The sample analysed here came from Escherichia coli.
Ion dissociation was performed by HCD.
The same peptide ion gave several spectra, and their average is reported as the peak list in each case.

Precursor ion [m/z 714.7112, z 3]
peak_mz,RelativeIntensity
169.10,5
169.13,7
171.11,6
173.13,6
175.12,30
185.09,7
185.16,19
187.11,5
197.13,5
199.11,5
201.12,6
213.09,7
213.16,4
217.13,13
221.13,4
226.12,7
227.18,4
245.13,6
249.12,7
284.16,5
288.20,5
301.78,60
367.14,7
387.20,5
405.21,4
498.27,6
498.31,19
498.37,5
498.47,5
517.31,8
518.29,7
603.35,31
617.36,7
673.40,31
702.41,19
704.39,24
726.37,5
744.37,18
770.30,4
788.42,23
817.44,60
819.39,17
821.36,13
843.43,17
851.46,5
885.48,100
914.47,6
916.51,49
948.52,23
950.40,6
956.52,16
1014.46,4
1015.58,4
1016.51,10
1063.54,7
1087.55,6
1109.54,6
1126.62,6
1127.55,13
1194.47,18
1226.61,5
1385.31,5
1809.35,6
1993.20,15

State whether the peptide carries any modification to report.
No reportable modification.

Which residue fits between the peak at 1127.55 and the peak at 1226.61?
It works out to 99.06, which fits valine (V) (residue mass 99.07).

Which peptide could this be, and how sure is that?
#1 LSTLSHSWSQVVDVSEVLR, secure

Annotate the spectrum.
y1 (175.12); y2 (288.20); y5 (603.35); y6 (702.41); y7 (817.44); y8 (916.51); y9 (1015.58); b2 (201.12); b10 (1127.55); b11 (1226.61); b3-H2O (284.16); b10-H2O (1109.54); a2 (173.13)

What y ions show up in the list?
y1, y2, y5, y6, y7, y8 and y9.